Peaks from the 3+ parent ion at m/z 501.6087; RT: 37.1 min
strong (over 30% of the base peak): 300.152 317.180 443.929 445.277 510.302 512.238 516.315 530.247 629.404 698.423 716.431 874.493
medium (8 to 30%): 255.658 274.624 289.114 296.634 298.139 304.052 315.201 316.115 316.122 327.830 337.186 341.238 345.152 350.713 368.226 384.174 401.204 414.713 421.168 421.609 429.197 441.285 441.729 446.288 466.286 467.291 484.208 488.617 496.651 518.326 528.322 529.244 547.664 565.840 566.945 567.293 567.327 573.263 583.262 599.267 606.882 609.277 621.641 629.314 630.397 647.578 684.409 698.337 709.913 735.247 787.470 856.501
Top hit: TLADEVSASLAKQGL
Estimated probability: 99%
Mods: none | Chemical formula: C64H111N17O24 | Precursor mass error: +3.6 ppm | Intensity explained: 47% | Bond coverage: 9 of 14 | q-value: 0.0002 | From protein: Microtubule-associated protein tau (Mapt, P10637) | Position in protein: 719-733 | Order not fixed by the main ion series: T1-D4, Q13-L15
Fragment matches: 300.152 y3-NH3 | 315.201 y6^2 | 316.115 int ADE | 317.180 y3 | 401.204 b4 | 429.197 int LADE | 441.285 int LAKQ | 445.277 y4 | 512.238 b5-H2O | 516.315 y5 | 530.247 b5 | 629.314 b6 | 629.404 y6 | 698.337 b7-H2O | 698.423 y7-H2O | 716.431 y7 | 787.470 y8 | 856.501 y9-H2O | 874.493 y9

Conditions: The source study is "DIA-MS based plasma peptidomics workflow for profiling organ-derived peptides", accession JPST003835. Origin (species): Mus musculus. Sample details: material: cerebellum; extract: endogenous peptide extract. Undigested sample; no protease applied. Spectrometer: timsTOF HT.